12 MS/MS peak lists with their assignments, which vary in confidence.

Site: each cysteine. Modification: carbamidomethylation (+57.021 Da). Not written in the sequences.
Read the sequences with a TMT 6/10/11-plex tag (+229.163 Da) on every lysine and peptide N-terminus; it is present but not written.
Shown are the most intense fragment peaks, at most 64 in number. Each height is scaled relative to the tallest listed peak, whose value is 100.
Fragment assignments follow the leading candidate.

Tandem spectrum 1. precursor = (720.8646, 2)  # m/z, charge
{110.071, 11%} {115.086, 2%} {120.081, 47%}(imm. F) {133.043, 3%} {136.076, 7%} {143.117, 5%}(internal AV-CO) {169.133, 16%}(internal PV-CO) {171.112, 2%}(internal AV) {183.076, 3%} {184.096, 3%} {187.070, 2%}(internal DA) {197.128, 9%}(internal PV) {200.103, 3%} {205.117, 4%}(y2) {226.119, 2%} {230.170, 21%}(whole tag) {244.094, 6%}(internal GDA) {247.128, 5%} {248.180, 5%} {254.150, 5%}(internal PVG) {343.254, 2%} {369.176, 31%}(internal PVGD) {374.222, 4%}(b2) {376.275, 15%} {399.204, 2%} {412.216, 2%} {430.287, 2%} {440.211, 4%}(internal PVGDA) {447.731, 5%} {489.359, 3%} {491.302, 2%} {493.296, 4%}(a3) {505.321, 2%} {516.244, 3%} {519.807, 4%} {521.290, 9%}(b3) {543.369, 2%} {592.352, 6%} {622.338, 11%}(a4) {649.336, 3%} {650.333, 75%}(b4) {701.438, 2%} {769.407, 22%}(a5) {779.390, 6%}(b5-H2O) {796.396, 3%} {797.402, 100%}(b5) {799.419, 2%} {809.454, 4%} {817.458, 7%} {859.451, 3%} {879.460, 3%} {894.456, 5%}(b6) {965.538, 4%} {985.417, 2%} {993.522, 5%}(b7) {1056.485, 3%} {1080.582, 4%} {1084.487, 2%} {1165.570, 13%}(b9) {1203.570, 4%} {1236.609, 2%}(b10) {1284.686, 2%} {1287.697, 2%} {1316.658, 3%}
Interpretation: GSFEFPVGDAVS
Certainty: very strong, 99%

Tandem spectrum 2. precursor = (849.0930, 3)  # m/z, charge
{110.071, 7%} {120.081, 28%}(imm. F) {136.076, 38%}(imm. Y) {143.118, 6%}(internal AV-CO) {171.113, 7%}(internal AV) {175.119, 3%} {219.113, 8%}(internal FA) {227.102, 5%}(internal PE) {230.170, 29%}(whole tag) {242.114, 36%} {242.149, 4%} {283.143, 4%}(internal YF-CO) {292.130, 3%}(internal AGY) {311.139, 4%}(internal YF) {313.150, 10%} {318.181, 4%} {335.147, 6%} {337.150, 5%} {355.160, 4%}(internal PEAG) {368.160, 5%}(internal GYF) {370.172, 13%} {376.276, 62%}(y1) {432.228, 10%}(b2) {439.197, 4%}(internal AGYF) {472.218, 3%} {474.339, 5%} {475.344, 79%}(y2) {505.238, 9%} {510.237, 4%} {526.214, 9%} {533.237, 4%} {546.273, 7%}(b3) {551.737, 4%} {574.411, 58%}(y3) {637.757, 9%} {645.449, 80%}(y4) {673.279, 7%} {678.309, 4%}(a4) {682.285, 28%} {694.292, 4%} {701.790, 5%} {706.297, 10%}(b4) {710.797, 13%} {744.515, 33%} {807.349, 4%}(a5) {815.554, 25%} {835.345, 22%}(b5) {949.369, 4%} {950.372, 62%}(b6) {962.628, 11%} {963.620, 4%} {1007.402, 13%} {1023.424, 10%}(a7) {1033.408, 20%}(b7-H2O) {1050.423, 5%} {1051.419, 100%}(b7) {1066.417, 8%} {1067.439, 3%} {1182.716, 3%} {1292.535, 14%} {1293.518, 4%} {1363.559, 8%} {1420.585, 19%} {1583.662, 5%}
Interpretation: SDNCEDTPEAGYFAIAVVK picked at isotope +1
Certainty: very strong, 99%

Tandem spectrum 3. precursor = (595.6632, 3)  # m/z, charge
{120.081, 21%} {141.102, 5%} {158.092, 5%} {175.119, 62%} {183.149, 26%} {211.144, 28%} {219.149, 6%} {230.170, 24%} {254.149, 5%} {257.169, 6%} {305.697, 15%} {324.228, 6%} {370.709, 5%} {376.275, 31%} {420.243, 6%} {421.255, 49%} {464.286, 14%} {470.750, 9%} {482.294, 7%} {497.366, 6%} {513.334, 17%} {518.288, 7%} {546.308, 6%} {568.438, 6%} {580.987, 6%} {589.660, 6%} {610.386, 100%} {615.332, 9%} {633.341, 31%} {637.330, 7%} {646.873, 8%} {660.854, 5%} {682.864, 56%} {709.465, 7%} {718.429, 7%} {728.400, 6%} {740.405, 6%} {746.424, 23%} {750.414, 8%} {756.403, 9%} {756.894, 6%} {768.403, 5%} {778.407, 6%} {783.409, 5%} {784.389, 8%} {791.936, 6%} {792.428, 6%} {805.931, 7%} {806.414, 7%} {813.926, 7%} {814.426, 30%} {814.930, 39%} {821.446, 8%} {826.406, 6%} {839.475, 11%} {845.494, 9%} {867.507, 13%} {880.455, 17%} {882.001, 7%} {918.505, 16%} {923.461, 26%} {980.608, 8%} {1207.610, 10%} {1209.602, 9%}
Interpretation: unidentified

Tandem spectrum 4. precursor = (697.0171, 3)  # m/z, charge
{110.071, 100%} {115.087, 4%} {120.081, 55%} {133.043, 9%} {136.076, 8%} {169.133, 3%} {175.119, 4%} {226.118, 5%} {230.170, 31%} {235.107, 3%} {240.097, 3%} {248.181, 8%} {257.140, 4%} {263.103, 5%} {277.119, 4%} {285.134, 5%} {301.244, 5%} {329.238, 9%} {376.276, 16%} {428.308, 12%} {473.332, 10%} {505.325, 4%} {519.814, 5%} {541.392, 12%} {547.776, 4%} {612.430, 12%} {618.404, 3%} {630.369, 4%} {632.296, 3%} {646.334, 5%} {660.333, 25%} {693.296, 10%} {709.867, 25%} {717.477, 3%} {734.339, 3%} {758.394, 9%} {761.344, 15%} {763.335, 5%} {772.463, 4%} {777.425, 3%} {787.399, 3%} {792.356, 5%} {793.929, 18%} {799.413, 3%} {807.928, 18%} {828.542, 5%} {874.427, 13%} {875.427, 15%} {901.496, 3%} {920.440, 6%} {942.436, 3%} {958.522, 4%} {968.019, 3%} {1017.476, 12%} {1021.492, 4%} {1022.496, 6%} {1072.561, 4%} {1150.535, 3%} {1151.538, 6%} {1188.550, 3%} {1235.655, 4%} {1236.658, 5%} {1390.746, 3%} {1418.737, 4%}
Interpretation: unknown

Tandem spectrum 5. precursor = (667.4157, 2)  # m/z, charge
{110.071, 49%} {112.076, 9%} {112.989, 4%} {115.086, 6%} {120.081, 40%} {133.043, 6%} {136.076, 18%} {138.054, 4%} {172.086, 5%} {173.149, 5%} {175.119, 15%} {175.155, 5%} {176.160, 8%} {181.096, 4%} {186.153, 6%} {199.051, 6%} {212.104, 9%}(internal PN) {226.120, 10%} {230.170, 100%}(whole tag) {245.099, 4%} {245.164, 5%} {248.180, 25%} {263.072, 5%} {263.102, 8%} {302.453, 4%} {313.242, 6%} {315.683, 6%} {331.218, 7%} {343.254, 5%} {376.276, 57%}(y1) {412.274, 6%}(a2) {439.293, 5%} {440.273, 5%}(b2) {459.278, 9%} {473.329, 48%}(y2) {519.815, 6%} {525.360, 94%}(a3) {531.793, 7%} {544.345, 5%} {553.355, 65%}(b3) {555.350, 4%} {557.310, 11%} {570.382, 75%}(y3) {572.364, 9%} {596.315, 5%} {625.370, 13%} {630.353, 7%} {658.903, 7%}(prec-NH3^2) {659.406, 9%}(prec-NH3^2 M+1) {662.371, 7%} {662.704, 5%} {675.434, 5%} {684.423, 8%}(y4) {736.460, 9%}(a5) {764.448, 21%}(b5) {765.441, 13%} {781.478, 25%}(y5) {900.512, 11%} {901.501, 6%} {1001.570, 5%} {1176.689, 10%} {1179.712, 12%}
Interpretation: D(-18.01)LLPNPPK
Certainty: strong, 85%

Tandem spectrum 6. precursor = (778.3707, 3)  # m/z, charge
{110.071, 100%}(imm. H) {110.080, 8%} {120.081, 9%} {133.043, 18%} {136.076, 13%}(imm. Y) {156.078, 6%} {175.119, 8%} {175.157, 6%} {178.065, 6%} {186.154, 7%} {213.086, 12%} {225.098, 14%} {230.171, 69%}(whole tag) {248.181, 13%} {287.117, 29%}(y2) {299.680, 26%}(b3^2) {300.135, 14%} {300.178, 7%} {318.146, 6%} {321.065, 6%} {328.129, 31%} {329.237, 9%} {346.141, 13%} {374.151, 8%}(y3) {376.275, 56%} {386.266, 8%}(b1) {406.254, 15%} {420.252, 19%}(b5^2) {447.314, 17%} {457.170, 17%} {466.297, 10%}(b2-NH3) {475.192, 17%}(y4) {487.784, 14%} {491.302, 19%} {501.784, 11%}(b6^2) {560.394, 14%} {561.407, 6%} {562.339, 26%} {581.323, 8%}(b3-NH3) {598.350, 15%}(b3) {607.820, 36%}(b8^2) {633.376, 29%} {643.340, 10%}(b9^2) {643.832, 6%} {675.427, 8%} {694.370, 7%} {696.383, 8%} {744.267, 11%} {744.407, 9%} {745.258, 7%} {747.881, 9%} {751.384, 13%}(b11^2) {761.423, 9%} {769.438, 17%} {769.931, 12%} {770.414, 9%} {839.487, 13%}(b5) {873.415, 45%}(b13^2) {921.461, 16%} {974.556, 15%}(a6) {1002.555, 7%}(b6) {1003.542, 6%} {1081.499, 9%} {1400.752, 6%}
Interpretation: RPDIQYPDATDEDITSHM
Certainty: very strong, 99%

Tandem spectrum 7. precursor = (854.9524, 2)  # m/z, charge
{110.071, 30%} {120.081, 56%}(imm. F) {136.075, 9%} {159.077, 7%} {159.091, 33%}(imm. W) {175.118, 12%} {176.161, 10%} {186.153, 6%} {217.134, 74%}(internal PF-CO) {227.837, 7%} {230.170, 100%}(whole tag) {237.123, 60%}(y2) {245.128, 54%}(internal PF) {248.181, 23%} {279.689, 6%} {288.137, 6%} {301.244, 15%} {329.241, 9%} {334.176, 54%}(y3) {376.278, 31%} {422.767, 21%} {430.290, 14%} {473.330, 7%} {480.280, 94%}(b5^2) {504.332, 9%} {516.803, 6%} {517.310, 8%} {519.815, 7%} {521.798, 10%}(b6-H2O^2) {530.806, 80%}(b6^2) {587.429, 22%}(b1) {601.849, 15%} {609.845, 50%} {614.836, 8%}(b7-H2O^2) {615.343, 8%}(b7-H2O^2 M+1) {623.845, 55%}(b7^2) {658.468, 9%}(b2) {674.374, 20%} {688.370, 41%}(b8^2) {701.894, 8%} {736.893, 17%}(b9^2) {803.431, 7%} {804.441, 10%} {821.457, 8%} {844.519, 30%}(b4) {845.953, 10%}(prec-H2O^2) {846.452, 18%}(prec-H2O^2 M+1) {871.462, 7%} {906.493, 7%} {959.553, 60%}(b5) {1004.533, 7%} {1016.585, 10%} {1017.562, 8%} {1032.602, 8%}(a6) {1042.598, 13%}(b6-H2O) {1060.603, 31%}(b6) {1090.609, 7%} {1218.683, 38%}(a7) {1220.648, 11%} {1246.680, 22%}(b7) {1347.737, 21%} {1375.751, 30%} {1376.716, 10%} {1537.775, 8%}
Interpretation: KAADDTWEPFA
Certainty: very strong, 99%

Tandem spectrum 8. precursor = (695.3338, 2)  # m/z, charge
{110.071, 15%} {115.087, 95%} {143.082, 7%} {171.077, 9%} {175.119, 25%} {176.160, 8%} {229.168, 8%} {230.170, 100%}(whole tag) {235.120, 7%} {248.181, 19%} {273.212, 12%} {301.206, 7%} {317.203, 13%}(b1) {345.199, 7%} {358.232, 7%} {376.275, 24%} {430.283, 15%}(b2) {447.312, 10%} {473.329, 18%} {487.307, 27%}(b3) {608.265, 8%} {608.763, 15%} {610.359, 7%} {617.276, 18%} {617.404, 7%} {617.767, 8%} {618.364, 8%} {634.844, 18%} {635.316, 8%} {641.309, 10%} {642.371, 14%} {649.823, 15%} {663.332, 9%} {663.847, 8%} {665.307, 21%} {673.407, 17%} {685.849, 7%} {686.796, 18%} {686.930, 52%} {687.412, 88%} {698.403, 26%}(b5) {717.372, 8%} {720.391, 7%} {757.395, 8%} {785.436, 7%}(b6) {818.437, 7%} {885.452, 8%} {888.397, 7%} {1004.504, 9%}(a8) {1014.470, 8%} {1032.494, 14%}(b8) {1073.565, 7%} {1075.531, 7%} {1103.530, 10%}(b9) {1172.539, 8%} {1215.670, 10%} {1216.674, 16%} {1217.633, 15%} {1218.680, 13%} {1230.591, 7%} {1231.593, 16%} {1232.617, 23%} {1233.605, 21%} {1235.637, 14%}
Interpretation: SLGPNSCSANGP
Certainty: moderate, 80%

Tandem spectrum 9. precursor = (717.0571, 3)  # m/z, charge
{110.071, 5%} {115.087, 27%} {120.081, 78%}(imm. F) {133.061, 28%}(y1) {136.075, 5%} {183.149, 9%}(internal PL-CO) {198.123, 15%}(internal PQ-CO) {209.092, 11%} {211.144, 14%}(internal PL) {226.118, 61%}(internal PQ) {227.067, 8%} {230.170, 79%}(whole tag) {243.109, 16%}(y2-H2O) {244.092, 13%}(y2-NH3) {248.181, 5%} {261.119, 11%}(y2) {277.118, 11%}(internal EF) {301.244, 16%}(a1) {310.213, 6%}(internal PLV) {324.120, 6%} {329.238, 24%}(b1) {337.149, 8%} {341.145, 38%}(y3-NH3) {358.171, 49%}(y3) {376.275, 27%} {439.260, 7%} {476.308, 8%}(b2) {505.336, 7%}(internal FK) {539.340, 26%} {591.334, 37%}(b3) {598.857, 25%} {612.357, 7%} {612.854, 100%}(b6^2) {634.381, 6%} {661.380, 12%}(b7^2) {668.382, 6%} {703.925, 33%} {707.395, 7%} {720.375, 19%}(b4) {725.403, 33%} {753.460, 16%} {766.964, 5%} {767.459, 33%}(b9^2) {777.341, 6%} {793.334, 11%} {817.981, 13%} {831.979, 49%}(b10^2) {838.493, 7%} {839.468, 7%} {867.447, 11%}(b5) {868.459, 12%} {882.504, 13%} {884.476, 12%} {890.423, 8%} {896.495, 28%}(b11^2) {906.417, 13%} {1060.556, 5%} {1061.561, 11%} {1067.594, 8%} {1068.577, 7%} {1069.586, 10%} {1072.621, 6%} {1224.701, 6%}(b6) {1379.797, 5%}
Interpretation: VFDEFKPLVEEPQN
Certainty: very strong, 99%

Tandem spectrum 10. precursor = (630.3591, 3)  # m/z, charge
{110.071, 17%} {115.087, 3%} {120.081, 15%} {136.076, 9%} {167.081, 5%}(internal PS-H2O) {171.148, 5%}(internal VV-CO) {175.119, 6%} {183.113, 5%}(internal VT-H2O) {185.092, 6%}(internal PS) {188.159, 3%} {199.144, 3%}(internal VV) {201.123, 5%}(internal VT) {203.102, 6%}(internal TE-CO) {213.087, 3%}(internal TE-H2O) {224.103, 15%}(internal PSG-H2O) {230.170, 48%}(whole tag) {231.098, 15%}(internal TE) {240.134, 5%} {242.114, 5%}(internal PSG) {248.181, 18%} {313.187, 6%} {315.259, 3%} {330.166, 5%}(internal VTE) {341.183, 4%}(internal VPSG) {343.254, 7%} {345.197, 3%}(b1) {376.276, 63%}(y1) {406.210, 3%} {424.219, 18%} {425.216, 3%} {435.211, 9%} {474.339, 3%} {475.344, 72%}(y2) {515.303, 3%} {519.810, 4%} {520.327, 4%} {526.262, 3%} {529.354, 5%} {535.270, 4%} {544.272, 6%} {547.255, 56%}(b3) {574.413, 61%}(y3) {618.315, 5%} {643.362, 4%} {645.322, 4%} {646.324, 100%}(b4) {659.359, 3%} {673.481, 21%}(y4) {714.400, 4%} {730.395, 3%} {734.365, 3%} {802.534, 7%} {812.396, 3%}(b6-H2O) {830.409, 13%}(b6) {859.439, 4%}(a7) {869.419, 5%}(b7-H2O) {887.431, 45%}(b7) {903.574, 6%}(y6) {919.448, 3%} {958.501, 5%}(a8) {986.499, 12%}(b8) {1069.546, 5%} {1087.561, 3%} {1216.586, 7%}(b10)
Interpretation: DSDVPSGVTEVVVK
Certainty: very strong, 99%

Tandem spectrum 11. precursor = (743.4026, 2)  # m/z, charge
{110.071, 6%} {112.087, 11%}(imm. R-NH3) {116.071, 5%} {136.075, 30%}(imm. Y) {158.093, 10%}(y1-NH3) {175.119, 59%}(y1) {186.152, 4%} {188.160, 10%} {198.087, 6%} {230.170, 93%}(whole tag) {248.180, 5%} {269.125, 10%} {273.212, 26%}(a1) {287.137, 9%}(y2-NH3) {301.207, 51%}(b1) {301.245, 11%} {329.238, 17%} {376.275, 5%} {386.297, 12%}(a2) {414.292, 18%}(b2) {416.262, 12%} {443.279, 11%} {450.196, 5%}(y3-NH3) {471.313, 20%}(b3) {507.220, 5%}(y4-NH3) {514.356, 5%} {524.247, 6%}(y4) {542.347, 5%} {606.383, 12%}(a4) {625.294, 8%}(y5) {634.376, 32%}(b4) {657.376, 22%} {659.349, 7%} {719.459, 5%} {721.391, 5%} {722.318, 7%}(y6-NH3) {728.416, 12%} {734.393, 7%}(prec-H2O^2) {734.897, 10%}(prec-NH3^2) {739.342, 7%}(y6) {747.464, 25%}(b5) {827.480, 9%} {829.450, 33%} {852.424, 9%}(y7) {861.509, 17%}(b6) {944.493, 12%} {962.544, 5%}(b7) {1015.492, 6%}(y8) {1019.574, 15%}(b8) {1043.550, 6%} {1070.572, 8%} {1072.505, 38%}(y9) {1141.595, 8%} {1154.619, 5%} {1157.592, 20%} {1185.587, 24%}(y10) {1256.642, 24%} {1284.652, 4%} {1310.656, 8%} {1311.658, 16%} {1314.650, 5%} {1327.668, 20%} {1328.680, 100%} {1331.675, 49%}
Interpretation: AIGYLNTGYQ(+0.98)R
Certainty: strong, 90%

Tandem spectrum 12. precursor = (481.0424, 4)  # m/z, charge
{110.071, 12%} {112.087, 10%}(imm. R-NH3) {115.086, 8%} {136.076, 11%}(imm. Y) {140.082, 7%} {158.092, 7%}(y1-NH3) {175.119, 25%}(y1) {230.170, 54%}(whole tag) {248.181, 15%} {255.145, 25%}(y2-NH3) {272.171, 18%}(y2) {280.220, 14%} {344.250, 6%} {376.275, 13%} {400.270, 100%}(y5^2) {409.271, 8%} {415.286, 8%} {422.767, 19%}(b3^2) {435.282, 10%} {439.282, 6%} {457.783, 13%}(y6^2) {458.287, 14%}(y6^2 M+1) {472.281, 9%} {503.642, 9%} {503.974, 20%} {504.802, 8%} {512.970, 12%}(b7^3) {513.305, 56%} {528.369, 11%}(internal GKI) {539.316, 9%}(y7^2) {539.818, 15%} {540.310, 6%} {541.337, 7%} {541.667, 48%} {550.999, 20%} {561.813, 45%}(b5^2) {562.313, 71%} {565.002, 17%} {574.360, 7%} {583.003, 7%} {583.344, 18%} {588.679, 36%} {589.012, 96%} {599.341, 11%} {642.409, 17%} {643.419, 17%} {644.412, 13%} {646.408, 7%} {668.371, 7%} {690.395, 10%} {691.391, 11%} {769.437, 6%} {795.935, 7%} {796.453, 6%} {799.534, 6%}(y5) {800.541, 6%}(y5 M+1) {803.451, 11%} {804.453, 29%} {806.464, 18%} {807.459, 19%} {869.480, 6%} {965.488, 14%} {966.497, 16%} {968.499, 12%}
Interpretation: KQEYN(+0.98)GKIPR
Certainty: very strong, 99%

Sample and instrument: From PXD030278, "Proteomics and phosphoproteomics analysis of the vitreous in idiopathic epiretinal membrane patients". Sample source (organism): Homo sapiens. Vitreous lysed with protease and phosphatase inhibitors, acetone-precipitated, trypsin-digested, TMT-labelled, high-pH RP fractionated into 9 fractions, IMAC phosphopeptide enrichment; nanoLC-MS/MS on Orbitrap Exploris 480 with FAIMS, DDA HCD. Sample conditions: material: vitreous humor. Digestion enzyme: trypsin. Instrument: Orbitrap Exploris 480; fragmentation: HCD.